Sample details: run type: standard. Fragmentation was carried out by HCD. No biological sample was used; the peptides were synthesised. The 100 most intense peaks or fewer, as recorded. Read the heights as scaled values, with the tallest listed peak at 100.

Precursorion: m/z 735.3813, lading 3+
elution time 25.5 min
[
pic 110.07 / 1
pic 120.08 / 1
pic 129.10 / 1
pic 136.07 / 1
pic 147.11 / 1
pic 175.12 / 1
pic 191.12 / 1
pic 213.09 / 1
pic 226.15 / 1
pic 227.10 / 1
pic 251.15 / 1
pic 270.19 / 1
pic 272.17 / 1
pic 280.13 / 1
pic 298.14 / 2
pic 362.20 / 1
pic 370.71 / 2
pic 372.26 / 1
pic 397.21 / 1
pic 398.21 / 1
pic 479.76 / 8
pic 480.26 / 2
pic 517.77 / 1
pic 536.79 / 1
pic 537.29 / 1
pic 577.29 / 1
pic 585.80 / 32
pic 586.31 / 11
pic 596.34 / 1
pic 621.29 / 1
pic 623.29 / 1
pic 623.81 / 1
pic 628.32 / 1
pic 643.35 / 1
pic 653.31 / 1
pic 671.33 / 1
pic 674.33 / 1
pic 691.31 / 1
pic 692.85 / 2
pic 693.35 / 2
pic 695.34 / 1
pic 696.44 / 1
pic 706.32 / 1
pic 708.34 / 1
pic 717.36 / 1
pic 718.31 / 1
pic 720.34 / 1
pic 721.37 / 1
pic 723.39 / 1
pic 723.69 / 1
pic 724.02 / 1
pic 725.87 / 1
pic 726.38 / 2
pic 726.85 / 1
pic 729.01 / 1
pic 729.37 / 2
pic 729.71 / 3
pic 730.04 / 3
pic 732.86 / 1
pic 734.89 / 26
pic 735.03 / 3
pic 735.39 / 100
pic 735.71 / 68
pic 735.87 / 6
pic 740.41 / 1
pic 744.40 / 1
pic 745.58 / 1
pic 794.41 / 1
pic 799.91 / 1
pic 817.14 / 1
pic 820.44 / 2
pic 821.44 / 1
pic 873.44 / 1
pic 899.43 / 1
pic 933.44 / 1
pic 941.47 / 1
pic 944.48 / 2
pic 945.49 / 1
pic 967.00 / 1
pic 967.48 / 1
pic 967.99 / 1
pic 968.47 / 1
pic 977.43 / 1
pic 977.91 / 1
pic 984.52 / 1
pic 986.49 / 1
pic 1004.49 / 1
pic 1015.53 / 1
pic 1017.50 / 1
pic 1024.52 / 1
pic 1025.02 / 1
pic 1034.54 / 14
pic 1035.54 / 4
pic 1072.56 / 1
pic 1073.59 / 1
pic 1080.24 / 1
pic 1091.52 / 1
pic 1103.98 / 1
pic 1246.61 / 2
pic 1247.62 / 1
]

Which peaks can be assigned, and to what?
175.12 y(1)
272.17 y(2)
740.41 y(6)
370.71 y(6) 2+
479.76 y(8) 2+
537.29 y(9) 2+
585.80 y(10) 2+
692.85 y(12) 2+
799.91 y(14) 2+
270.19 b(2)
820.44 b(7)
1034.54 b(9)
517.77 b(9) 2+
1246.61 b(11)
623.81 b(11) 2+
732.86 b(13) 2+
967.00 b(17) 2+
1015.53 b(18) 2+
723.39 y(6)-NH3
362.20 y(6)-NH3 2+
794.41 y(7)-NH3
577.29 y(10)-NH3 2+
1017.50 b(9)-NH3
729.37 precursor-H2O 3+
729.71 precursor-NH3 3+
735.39 precursor 3+
213.09 int. DP
110.07 imm. H
120.08 imm. F
480.26 y(8) 2+ iso1
586.31 y(10) 2+ iso1
693.35 y(12) 2+ iso1
730.04 precursor-NH3 3+ iso1
735.71 precursor 3+ iso1
821.44 b(7) iso1
1035.54 b(9) iso1
1247.62 b(11) iso1

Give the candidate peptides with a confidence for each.
#1 LRAHQVDVDPDFAPQSRPR	99%